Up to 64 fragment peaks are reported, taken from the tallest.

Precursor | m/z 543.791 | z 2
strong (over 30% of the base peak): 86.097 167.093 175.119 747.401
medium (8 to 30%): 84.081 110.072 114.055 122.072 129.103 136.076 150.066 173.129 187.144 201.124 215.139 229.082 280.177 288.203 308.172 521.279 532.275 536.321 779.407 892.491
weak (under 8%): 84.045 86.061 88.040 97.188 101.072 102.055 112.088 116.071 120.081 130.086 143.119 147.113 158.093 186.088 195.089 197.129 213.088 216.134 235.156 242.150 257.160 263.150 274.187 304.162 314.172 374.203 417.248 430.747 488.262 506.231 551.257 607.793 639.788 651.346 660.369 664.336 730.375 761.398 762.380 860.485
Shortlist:
* [+57.0215]-HLQDYVVR [weak]
* H[+57.0215]LQDYVVR [weak]
Localization is not certain.
Annotated peaks (first sequence):
- 84.05: imm. Q-NH3
- 86.10: imm. L/I
- 88.04: imm. D
- 101.07: imm. Q
- 110.07: imm. H
- 112.09: imm. R-NH3
- 136.08: imm. Y
- 158.09: y1-NH3
- 167.09: a1
- 175.12: y1
- 195.09: b1
- 242.15: int(LQ)
- 257.16: y2-NH3
- 274.19: y2
- 280.18: a2
- 308.17: b2
- 536.32: y4
- 551.26: b4
- 651.35: y5
- 761.40: y6-H2O
- 762.38: y6-NH3
- 779.41: y6
- 892.49: y7

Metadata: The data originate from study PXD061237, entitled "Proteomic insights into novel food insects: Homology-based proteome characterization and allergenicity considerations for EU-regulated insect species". Conditions of this sample: material: dried whole insect powder. Proteolysis: trypsin. Acquired on Q Exactive HF.